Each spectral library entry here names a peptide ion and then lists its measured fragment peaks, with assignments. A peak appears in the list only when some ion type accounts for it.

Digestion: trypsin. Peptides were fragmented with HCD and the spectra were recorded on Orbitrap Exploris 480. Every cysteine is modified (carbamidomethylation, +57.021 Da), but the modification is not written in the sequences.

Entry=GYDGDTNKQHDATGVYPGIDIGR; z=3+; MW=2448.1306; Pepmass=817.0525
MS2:
101.071 7 = imm. Q
110.072 11 = imm. H
136.076 29 = imm. Y
175.120 9 = y1+
193.098 54 = a2+
221.092 10 = b2+
345.226 16 = y3+
364.209 23 = y7++
383.192 3 = internal PGID
445.742 12 = y8++
460.251 4 = y4+
558.738 3 = b10++
616.251 12 = b11++
630.360 9 = y6+
651.770 12 = b12++
693.278 6 = b13-H2O++
702.293 10 = b13++
705.346 4 = y20+++
721.803 5 = b14-H2O++
722.296 6 = b14-NH3++
727.412 100 = y7+
730.810 14 = b14++
735.865 4 = y14++
743.692 8 = y21+++
744.024 15 = y21+++ iso1
771.338 7 = b15-H2O++
780.340 24 = b15++
811.390 19 = p-NH3+++
861.874 21 = b16++
890.476 40 = y8+
910.407 4 = b17++
971.488 7 = y18++
979.425 4 = b9+
989.551 7 = y9+
1028.993 4 = y19++
1046.570 21 = y10+
1057.521 5 = y20++
1106.028 5 = y21-H2O++
1115.039 29 = y21++
1147.618 14 = y11+
1218.649 11 = y12+
1333.669 6 = y13+
Estimated probability: 99%

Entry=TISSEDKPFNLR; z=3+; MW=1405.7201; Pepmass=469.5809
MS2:
102.055 25 = imm. E
120.081 40 = imm. F
175.119 17 = y1+
187.144 100 = a2+
197.129 13 = b2-H2O+
215.139 54 = b2+
387.734 8 = y6++
445.251 5 = y7++
553.284 12 = y9++
587.798 8 = y10-H2O++
596.803 65 = y10++
629.335 5 = y5-NH3+
646.368 52 = y5+
774.461 7 = y6+
841.404 6 = b8-NH3+
889.494 7 = y7+
Estimated probability: 99%